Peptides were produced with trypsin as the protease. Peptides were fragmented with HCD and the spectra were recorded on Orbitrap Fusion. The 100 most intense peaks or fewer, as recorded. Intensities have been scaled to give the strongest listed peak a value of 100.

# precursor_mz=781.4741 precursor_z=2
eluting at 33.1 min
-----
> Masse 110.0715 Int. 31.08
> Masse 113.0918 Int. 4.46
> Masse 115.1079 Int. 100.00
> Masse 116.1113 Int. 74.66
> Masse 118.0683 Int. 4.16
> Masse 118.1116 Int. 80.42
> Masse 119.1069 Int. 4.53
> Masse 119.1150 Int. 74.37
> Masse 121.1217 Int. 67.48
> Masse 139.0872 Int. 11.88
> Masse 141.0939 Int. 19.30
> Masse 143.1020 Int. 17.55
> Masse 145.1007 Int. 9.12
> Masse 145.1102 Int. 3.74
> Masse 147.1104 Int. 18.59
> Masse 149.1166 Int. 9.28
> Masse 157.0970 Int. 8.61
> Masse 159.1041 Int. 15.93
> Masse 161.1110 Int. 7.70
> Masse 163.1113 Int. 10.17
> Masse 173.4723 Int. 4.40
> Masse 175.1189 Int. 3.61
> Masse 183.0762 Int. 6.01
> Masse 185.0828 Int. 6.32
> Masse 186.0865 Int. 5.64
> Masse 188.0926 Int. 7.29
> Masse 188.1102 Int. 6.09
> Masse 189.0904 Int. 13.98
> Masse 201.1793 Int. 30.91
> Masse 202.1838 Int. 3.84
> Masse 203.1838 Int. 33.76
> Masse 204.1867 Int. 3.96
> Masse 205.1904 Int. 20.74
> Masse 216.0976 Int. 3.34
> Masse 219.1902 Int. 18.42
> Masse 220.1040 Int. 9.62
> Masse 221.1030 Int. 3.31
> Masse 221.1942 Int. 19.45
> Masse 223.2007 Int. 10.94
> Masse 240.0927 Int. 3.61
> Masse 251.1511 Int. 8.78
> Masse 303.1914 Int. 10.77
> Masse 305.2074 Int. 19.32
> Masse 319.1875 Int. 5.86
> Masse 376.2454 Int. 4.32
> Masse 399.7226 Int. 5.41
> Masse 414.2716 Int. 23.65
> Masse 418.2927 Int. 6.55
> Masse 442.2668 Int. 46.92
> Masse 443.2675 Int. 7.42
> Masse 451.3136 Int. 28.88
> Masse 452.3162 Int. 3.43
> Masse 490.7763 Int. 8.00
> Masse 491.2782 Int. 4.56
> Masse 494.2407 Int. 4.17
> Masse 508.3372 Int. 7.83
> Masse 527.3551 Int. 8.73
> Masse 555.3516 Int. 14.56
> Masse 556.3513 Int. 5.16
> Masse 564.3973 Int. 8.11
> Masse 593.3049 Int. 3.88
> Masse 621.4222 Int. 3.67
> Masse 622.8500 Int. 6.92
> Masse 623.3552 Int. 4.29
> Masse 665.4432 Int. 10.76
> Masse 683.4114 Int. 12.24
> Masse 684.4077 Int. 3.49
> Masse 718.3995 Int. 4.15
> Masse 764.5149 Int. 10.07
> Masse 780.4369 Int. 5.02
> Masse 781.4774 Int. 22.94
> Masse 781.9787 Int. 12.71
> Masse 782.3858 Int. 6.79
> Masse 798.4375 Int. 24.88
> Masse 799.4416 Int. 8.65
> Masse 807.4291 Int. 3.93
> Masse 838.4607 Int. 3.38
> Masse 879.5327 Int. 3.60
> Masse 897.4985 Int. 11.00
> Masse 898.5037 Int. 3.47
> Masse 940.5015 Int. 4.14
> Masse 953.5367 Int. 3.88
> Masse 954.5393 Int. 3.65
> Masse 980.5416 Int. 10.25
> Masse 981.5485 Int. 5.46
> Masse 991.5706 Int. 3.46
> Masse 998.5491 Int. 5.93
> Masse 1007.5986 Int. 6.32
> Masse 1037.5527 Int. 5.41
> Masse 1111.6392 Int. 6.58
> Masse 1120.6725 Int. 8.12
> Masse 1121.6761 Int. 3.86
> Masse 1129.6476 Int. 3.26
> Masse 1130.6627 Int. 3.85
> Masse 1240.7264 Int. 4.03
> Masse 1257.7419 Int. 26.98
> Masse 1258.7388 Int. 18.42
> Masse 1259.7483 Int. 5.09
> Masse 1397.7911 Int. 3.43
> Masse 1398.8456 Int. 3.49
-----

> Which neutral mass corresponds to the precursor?
M = (m/z − 1.00728) × 2 = 1560.934 Da.

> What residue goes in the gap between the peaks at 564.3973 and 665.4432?
Between the peaks lies a gap of 101.0459, matching threonine (T), for which the residue mass is 101.0477.

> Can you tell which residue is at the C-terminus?
That is lysine (K).

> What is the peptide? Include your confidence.
[iTRAQ8plex]-HLQDVTLK[iTRAQ8plex]
Posterior probability: 0.99

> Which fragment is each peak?
110.0715 imm(H) | 115.1079 tag reporter | 116.1113 tag reporter | 118.1116 tag reporter | 119.1069 tag reporter | 119.1150 tag reporter | 121.1217 tag reporter | 305.2074 intact tag | 399.7226 b4++ | 414.2716 a1 | 442.2668 b1 | 443.2675 b1 iso1 | 451.3136 y1 | 452.3162 y1 iso1 | 490.7763 b6-H2O++ | 491.2782 b6-H2O++ iso1 | 527.3551 a2 | 555.3516 b2 | 556.3513 b2 iso1 | 564.3973 y2 | 665.4432 y3 | 683.4114 b3 | 764.5149 y4 | 781.4774 precursor++ | 781.9787 precursor++ iso1 | 798.4375 b4 | 799.4416 b4 iso1 | 879.5327 y5 | 897.4985 b5 | 898.5037 b5 iso1 | 980.5416 b6-H2O | 981.5485 b6-H2O iso1 | 998.5491 b6 | 1007.5986 y6 | 1111.6392 b7 | 1120.6725 y7 | 1121.6761 y7 iso1

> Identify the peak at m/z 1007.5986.
Ion y6 is the peak at m/z 1007.5986: the last 6 residues (QDVTLK), charge 1+.

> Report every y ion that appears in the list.
y1, y2, y3, y4, y5, y6 and y7.

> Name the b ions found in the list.
b1, b2, b3, b4, b5, b6 and b7.